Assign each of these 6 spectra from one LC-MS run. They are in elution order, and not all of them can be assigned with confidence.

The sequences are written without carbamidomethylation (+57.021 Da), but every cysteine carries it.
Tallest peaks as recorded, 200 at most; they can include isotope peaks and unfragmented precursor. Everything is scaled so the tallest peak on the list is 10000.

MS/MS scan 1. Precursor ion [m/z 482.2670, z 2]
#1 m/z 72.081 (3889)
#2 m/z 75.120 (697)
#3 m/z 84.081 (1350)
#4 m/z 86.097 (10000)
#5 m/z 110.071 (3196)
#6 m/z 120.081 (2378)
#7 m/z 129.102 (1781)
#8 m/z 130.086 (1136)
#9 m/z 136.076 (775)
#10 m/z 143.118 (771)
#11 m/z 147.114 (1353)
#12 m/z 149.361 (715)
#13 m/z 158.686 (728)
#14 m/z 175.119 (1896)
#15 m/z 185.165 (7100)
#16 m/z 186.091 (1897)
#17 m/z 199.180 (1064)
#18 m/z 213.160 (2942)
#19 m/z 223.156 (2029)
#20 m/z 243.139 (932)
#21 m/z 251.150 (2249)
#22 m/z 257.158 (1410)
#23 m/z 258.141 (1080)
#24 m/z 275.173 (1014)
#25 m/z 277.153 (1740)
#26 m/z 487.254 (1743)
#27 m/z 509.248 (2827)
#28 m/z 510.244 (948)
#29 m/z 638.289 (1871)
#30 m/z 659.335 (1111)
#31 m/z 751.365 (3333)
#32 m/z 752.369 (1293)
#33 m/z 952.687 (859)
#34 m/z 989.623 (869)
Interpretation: VILEGNYR
Chance of being right: 98%
Lower-ranked matches: none close
Identified fragments: 86.097 imm L/I; 185.165 a2; 72.081 imm V; 751.365 y6; 213.160 b2; 509.248 y4; 175.119 y1; 638.289 y5; 752.369 y6 M+1; 136.076 imm Y

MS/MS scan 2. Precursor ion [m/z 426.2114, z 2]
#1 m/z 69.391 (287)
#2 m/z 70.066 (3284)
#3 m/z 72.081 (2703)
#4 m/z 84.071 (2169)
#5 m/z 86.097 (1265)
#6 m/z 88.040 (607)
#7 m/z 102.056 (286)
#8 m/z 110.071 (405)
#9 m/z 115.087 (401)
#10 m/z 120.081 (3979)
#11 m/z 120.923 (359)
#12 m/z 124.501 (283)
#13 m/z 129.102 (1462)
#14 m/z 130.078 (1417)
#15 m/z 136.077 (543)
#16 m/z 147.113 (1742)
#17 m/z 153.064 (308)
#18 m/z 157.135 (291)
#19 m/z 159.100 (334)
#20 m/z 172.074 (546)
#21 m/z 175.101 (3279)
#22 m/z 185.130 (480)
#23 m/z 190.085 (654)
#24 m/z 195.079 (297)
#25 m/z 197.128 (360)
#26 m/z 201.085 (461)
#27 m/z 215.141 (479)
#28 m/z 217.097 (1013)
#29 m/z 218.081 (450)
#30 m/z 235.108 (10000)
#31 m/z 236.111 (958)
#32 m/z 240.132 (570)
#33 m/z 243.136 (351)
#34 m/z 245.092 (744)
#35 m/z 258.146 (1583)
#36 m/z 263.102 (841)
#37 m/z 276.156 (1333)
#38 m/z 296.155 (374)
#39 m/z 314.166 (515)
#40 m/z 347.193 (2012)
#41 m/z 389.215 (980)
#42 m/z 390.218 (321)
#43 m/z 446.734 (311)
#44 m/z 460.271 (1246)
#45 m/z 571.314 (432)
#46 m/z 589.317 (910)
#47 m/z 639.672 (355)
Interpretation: DFELAEK
Chance of being right: 99%
Lower-ranked matches: none close
Identified fragments: 235.108 a2; 120.081 imm F; 347.193 y3; 147.113 y1; 258.146 y2-H2O; 129.102 y1-H2O; 276.156 y2; 86.097 imm L/I; 460.271 y4; 236.111 a2 M+1; 589.317 y5; 263.102 b2; 245.092 b2-H2O; 88.040 a1; 201.085 internal AE; 571.314 y5-H2O; 243.136 internal EL; 102.056 imm E

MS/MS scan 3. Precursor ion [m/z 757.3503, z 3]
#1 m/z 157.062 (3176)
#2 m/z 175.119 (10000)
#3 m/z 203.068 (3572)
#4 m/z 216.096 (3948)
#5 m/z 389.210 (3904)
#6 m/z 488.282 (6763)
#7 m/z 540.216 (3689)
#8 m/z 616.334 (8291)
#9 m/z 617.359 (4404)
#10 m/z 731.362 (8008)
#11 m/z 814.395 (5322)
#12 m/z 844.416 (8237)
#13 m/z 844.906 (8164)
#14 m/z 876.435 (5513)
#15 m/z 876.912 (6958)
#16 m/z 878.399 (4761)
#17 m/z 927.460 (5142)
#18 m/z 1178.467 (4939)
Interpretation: SDTNTPNRYETIM[Oxidation]DQVVDR
Chance of being right: 90%
Lower-ranked matches: none close
Identified fragments: 175.119 y1; 616.334 y5; 844.416 y14-CH4SO++; 731.362 y6; 488.282 y4; 876.435 y14++; 878.399 y7; 216.096 internal TN; 389.210 y3; 203.068 b2

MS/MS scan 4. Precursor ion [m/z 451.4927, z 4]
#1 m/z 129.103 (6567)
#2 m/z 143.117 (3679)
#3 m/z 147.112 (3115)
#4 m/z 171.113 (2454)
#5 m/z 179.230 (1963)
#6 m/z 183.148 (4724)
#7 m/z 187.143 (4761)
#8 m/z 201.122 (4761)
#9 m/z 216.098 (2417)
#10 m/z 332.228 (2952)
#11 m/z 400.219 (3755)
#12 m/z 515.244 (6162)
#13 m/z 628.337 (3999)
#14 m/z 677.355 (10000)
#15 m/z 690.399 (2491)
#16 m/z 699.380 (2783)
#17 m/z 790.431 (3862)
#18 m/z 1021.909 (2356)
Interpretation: DKGVDLAVTNLSEEGKK
Chance of being right: 99%
Lower-ranked matches: none close
Identified fragments: 677.355 y6; 129.103 y1-H2O; 515.244 b5; 201.122 internal VT; 628.337 b6; 790.431 y7; 400.219 b4; 143.117 internal AV-CO; 147.112 y1; 332.228 y3; 699.380 b7; 171.113 internal AV; 216.098 internal TN

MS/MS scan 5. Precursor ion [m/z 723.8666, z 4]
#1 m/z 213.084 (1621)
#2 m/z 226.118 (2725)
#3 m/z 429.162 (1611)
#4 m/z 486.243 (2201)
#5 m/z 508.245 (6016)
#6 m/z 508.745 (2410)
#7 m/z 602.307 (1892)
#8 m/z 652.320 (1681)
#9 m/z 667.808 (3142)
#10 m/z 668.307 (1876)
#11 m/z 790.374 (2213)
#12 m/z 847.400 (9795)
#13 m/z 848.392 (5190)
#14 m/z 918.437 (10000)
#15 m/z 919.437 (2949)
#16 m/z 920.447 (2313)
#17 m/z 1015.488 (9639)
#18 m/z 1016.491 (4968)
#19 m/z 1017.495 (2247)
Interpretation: FAPDTDKELYKEDIIVPAGSTSWGPR
Chance of being right: 60%
Lower-ranked matches: none close
Identified fragments: 918.437 y9; 847.400 y8; 1015.488 y10; 508.245 y10++; 1016.491 y10 M+1; 919.437 y9 M+1; 226.118 internal PAG; 508.745 y10++ M+1; 920.447 y9 M+2; 1017.495 y10 M+2; 790.374 y7; 602.307 y5; 213.084 internal PD

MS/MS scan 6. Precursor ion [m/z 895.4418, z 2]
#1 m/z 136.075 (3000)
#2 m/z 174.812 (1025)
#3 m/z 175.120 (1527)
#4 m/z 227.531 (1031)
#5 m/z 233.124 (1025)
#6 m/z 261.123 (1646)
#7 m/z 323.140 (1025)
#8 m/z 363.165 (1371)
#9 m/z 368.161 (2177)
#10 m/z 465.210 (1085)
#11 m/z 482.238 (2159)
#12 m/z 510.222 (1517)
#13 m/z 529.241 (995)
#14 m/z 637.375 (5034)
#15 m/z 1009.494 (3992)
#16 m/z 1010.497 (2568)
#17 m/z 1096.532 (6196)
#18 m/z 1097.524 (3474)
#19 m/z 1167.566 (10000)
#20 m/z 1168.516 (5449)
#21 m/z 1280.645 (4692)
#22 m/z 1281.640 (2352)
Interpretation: AAFGYIASGAEDTFTLR
Chance of being right: 90%
Lower-ranked matches: none close
Identified fragments: 1167.566 y11; 1096.532 y10; 637.375 y5; 1280.645 y12; 1009.494 y9; 136.075 imm Y; 1010.497 y9 M+1; 1281.640 y12 M+1; 368.161 internal FGY; 175.120 y1

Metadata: Species in the dataset: Streptococcus pneumoniae TIGR4 and Streptococcus pneumoniae D39. The digestion used trypsin. Spectrometer: Q Exactive HF.